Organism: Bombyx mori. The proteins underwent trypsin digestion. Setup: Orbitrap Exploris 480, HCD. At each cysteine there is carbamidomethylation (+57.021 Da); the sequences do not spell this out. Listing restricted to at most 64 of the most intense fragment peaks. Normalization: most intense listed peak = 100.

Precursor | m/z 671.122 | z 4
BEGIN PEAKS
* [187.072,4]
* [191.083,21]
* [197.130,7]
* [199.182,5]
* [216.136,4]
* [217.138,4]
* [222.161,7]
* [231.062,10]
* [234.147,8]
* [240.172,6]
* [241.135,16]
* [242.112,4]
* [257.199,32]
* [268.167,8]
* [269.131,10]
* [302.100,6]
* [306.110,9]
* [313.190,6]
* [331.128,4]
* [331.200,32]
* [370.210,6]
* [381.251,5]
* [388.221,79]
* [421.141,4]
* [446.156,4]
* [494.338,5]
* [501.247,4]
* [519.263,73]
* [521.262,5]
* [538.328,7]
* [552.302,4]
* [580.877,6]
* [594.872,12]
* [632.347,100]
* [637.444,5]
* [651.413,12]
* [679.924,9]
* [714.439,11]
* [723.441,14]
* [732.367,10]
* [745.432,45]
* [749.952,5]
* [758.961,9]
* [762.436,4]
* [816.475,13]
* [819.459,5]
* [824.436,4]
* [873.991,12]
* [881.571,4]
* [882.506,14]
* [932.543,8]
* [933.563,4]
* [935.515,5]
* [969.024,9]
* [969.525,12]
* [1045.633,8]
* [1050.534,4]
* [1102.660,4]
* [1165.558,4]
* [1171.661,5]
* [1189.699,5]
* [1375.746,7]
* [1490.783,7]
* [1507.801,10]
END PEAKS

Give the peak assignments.
234.147 -> y(2) +SK, 331.200 -> y(3) +P, 388.221 -> y(4) +G, 519.263 -> y(5) +M, 632.347 -> y(6) +L, 745.432 -> y(7) +L, 935.515 -> y(8) +W(+3.99), 1050.534 -> y(9) +D, 1165.558 -> y(10) +D, 257.199 -> b(2) +KK, 637.444 -> b(6), 881.571 -> b(8) +LM, 538.328 -> b(10)++ +HG, 594.872 -> b(11)++ +L, 651.413 -> b(12)++ +L, 679.924 -> b(13)++ +G, 723.441 -> b(14)++ +S, 758.961 -> b(15)++ +A, 816.475 -> b(16)++ +D, 873.991 -> b(17)++ +D, 969.024 -> b(18)++ +W(+3.99), 216.136 -> y(2)-H2O, 313.190 -> y(3)-H2O, 370.210 -> y(4)-H2O, 501.247 -> y(5)-H2O, 240.172 -> b(2)-NH3, 714.439 -> b(14)-H2O++, 749.952 -> b(15)-H2O++, 187.072 -> internal AD, 197.130 -> internal PV, 231.062 -> internal DD, 268.167 -> internal PVA, 302.100 -> internal ADD, 306.110 -> internal DW(+3.99), 331.128 -> internal GSAD, 381.251 -> internal PVAL, 421.141 -> internal DDW(+3.99), 494.338 -> internal PVALL, 969.525 -> b(18)++ M+1

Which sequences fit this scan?
KKPVALLMHGLLGSADDW(+3.99)LLMGPSK, good

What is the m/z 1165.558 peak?
m/z 1165.558: y(10), the last 10 residues (DDWLLMGPSK), charge 1+.

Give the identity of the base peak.
The peak at m/z 632.347 is y(6): the last 6 residues (LMGPSK), charge 1+.